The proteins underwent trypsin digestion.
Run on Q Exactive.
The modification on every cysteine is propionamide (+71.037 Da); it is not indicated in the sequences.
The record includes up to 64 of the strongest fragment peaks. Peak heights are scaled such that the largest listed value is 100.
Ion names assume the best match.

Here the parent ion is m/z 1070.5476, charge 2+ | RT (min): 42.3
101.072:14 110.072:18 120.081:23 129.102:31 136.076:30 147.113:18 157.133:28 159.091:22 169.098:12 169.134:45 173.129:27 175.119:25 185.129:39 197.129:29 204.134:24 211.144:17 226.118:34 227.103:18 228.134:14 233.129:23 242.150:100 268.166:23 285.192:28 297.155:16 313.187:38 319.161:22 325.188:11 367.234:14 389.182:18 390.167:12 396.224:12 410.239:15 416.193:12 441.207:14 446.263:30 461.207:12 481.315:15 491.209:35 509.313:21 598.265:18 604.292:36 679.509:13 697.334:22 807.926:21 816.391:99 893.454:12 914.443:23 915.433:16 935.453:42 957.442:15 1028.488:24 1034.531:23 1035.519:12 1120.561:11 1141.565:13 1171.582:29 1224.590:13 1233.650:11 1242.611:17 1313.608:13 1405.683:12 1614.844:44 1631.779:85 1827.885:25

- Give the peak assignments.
  y1+ +K	147.113
y2+ +G	204.134
y3+ +D	319.161
y5+ +GD	491.209
y6+ +L	604.292
y9+ +SMI	935.453
y10+ +V	1034.531
y11+ +H	1171.582
y12+ +A	1242.611
y13+ +Y	1405.683
y15+ +PE	1631.779
y15++	816.391
y17+ +PV	1827.885
y17++	914.443
b2+ +AL	185.129
b3+ +G	242.150
b4+ +A	313.187
b5+ +P	410.239
b6+ +V	509.313
y1-H2O+	129.102
y12-H2O+	1224.590
a2+	157.133
a4+	285.192
a6+	481.315
int. AP	169.098
int. PV-CO	169.134
int. PV	197.129
int. GAP	226.118
int. PE	227.103
int. APV	268.166
int. GAPV	325.188
int. PEY	390.167
int. PEYA	461.207
int. PEYAH	598.265
int. PEYAHV	697.334
immonium H	110.072
immonium Y	136.076

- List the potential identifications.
  ALGAPVPEYAHVSMILGDDGK, probability 0.99

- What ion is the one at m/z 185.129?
  m/z 185.129 is b2+: the first 2 residues (AL), charge 1+.

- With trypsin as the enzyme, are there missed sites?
  Zero missed sites.